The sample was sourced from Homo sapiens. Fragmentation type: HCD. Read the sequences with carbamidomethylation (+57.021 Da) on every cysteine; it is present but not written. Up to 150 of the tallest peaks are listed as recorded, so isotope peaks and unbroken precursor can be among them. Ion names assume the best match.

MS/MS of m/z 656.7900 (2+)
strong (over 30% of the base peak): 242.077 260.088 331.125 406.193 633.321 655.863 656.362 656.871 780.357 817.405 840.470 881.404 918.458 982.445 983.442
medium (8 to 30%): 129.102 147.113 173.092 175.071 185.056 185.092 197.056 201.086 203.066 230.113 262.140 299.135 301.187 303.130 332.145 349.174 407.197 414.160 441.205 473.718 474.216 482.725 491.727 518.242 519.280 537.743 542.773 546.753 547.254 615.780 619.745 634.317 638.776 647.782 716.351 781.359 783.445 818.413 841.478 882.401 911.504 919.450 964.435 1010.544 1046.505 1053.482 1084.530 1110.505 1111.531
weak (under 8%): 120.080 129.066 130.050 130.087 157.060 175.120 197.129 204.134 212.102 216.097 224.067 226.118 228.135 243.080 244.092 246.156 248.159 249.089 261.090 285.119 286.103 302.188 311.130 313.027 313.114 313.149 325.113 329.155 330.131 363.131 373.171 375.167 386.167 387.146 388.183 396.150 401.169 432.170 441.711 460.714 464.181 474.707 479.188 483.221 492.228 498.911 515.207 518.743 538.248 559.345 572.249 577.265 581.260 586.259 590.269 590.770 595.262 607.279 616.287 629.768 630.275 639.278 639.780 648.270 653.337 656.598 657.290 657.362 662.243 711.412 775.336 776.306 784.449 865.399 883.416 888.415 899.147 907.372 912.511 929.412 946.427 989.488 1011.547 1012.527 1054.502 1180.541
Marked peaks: 147.113 = y1, 262.140 = y2, 349.174 = y3, 406.193 = y4, 519.280 = y5, 633.321 = y6, 780.357 = y7, 881.404 = y8, 441.205 = y8^2, 982.445 = y9, 491.727 = y9^2, 1053.482 = y10, 1110.505 = y11, 203.066 = b2, 260.088 = b3, 331.125 = b4, 432.170 = b5, 907.372 = b9, 129.102 = y1-H2O, 130.087 = y1-NH3, 332.145 = y3-NH3, 388.183 = y4-H2O, 817.405 = y8-CH4SO, 918.458 = y9-CH4SO, 964.435 = y9-H2O, 482.725 = y9-H2O^2, 989.488 = y10-CH4SO, 518.242 = y10-H2O^2, 1046.505 = y11-CH4SO, 546.753 = y11-H2O^2, 590.269 = y12-H2O^2, 185.056 = b2-H2O, 242.077 = b3-H2O, 313.114 = b4-H2O, 414.160 = b5-H2O, 515.207 = b6-H2O, 662.243 = b7-H2O, 175.071 = a2, 303.130 = a4, 647.782 = precursor-H2O^2, 648.270 = precursor-NH3^2, 129.066 = int GA, 173.092 = int AT, 212.102 = int GAT-H2O, 216.097 = int SGA, 228.135 = int NI, 230.113 = int GAT, 249.089 = int TM(+15.99), 363.131 = int TM(+15.99)N, 373.171 = int IGSD, 375.167 = int M(+15.99)NI, 464.181 = int TTM(+15.99)N, 243.080 = b3-H2O isotope, 261.090 = b3 isotope, 407.197 = y4 isotope, 441.711 = y8^2 isotope, 483.221 = y9-H2O^2 isotope, 492.228 = y9^2 isotope, 518.743 = y10-H2O^2 isotope, 547.254 = y11-H2O^2 isotope, 590.770 = y12-H2O^2 isotope, 781.359 = y7 isotope, 818.413 = y8-CH4SO isotope, 882.401 = y8 isotope, 983.442 = y9 isotope
Match: DSGATTM(+15.99)NIGSDK
Confidence in the match: 99%
Other contenders: none
Formula: C50H85N15O24S
Precursor error: +3.2 ppm
Matched intensity: 64%
Backbone bonds with an ion: 11 of 12
Observed mass: 1311.565 Da
Stretches of unproven order: D1-S2